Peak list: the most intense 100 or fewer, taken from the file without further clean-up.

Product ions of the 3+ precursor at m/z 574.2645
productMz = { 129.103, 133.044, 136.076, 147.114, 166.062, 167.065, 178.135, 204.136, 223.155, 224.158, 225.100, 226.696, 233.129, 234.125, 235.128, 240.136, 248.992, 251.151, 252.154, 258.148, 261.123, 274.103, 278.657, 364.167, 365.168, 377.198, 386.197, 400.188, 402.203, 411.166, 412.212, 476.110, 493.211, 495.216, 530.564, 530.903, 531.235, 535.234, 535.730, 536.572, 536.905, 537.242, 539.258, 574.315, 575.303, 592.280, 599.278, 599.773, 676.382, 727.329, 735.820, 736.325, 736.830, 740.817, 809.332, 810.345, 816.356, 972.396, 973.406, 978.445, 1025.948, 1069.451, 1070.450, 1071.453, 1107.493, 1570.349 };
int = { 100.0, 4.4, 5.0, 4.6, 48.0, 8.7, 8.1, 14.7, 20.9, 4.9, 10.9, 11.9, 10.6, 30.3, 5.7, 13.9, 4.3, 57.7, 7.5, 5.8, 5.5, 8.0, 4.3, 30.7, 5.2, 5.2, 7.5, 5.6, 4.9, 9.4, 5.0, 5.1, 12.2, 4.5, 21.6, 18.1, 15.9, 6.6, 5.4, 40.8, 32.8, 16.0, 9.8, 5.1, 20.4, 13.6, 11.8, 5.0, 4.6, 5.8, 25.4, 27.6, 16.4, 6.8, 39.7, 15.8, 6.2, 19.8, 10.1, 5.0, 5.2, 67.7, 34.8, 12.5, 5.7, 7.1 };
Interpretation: IHSGEKPYGC(cam)VEC(cam)GK (prob. 0.99)
Formula: C72H113N21O24S2
Calculated monoisotopic mass: 1719.7709 Da
Mass error: +0.5 ppm
Explained intensity: 70%
Cleavages seen: 11 of 14
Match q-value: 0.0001
Protein's organism: Homo sapiens
Precursor neutral mass: 1719.772 Da
Residues whose order the peaks leave open: S3-E5, G9-C10
Ions assigned: y1-H2O (129.103), C(cam) immonium (133.044), Y immonium (136.076), y1 (147.114), y2 (204.136), a2 (223.155), a2 iso1 (224.158), internal HS (225.100), internal PY-CO (233.129), internal EK-H2O (240.136), b2 (251.151), b2 iso1 (252.154), internal EK (258.148), internal PY (261.123), internal SGE (274.103), y3 (364.167), y3 iso1 (365.168), b4-H2O (377.198), internal SGEK (402.203), internal HSGE (411.166), y4 (493.211), y9++ (535.234), y14+++ (536.572), y14+++ iso1 (536.905), y14+++ iso2 (537.242), y5 (592.280), y10++ (599.278), y13++ (735.820), y13++ iso1 (736.325), y13++ iso2 (736.830), y7 (809.332), y8 (972.396), y8 iso1 (973.406), y9 (1069.451), y9 iso1 (1070.450), y9 iso2 (1071.453)

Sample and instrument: Species of origin: Homo sapiens. Experimental condition: strain: HEK293T; material: nuclear extract; extract: pull-down with biotinylated G4-containing core promoter DNA; treatment: vehicle (DMSO). The sample was digested using trypsin. Fragment spectra were generated by HCD and measured on Orbitrap Exploris 480.